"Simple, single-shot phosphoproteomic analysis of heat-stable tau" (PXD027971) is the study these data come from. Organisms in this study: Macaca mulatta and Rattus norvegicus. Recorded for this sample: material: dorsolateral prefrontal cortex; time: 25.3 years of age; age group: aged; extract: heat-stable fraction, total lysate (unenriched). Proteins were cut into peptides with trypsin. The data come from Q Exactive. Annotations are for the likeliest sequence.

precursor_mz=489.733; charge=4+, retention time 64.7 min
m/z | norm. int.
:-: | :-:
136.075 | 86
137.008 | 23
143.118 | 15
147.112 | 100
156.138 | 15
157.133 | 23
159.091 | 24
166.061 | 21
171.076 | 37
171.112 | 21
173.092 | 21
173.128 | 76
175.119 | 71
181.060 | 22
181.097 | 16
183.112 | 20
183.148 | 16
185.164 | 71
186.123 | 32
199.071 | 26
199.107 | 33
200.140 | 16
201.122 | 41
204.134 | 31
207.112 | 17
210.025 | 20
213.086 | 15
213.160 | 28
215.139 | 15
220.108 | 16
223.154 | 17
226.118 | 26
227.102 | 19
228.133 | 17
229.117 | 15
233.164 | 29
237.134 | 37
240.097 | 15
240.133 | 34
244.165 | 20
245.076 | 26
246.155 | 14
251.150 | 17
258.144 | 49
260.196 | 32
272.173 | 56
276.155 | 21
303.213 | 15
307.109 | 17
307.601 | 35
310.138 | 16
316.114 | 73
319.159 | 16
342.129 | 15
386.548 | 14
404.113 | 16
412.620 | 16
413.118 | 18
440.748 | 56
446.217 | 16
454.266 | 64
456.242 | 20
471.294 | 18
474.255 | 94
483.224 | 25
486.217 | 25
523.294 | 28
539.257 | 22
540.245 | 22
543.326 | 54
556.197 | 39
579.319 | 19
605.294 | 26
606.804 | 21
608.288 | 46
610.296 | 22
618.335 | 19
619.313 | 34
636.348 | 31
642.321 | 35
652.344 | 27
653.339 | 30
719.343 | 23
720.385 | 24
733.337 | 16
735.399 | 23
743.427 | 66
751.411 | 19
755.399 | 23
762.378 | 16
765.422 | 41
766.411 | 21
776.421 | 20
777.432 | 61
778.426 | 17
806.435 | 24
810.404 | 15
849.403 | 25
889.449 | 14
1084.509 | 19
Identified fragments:
147.11: y1
276.16: y2
474.26: y4
605.29: y5
719.34: y6
486.22: y8++
1084.51: y9
606.80: y10++
642.32: y11++
258.14: y2-H2O
456.24: y4-H2O
229.12: y4-NH3++
199.07: b2-NH3
556.20: b5-H2O
Top candidate: QSDENVAKLDHNMPTEK
Confidence in the match: 99%
Mods: none; Bonds covered: 9 of 16; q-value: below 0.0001; Order not fixed by the main ion series: Q1-V6, D10-H11, P14-T15